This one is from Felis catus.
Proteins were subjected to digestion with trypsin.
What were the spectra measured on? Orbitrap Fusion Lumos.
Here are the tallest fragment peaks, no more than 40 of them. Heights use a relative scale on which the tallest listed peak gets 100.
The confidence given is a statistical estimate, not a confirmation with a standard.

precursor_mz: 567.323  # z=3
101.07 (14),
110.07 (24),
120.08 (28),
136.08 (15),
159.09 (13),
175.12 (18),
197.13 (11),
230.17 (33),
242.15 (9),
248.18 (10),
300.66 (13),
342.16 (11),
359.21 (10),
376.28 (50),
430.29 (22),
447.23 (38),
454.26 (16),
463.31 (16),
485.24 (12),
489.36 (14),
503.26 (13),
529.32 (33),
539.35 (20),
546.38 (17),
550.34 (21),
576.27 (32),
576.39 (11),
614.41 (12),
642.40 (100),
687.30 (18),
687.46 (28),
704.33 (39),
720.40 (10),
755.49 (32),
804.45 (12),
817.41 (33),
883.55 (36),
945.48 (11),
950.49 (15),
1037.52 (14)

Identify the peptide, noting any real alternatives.
(tmt)-ELGLLQLQEGASGR
Est. probability: 0.99

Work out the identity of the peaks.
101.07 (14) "imm(Q)",
110.07 (24) "?",
120.08 (28) "?",
136.08 (15) "?",
159.09 (13) "?",
175.12 (18) "y1",
197.13 (11) "?",
230.17 (33) "whole tag",
242.15 (9) "int(LQ)",
248.18 (10) "?",
300.66 (13) "?",
342.16 (11) "?",
359.21 (10) "b1",
376.28 (50) "?",
430.29 (22) "?",
447.23 (38) "y5",
454.26 (16) "?",
463.31 (16) "?",
485.24 (12) "?",
489.36 (14) "?",
503.26 (13) "?",
529.32 (33) "b3",
539.35 (20) "?",
546.38 (17) "?",
550.34 (21) "?",
576.27 (32) "y6",
576.39 (11) "?",
614.41 (12) "a4",
642.40 (100) "b4",
687.30 (18) "y7-NH3",
687.46 (28) "?",
704.33 (39) "y7",
720.40 (10) "?",
755.49 (32) "b5",
804.45 (12) "?",
817.41 (33) "y8",
883.55 (36) "b6",
945.48 (11) "y9",
950.49 (15) "?",
1037.52 (14) "?"

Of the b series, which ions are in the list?
b1, b3, b4, b5 and b6.